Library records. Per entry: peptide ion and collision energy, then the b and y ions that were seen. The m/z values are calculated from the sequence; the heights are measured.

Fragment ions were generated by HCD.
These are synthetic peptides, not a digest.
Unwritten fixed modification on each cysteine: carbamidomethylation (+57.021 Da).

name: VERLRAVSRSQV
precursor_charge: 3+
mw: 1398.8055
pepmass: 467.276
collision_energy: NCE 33
mass_to_charge: [118.086, 229.118, 327.706, 456.275, 508.304, 576.310, 577.841, 675.378, 746.416]
intensity: [11, 33, 56, 22, 33, 33, 100, 11, 22]
ion: ["y1", "b2", "b5++", "b8++", "y9++", "y5", "b10++", "y6", "y7"]

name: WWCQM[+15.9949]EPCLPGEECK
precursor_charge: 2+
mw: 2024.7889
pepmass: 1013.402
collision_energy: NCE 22
mass_to_charge: [147.113, 307.143, 373.166, 436.186, 533.197, 622.250, 661.255, 719.303, 808.291, 827.322, 832.387, 937.333, 992.418, 1089.470, 1194.417, 1218.513, 1307.501, 1365.548, 1493.607, 1653.638]
intensity: [2, 5, 10, 5, 8, 4, 5, 100, 9, 37, 9, 32, 1, 55, 4, 11, 39, 6, 3, 4]
ion: ["y1", "y2", "b2", "y3", "b3", "y5", "b4", "y6", "b5", "y13++", "y7", "b6", "y8", "y9", "b8", "y10", "b9", "y11", "y12", "y13"]

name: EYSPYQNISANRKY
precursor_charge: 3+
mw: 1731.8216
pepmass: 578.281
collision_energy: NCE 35
mass_to_charge: [182.081, 293.113, 310.176, 326.182, 369.698, 380.145, 466.277, 483.262, 547.291, 580.320, 628.823, 651.357, 677.349, 720.865, 738.389, 851.473, 965.516, 1093.575, 1256.638]
intensity: [29, 8, 10, 4, 8, 6, 6, 6, 20, 14, 31, 37, 80, 6, 100, 25, 41, 31, 14]
ion: ["y1", "b2", "y2", "y5++", "y6++", "b3", "y3", "y8++", "y9++", "y4", "y10++", "y5", "y11++", "y12++", "y6", "y7", "y8", "y9", "y10"]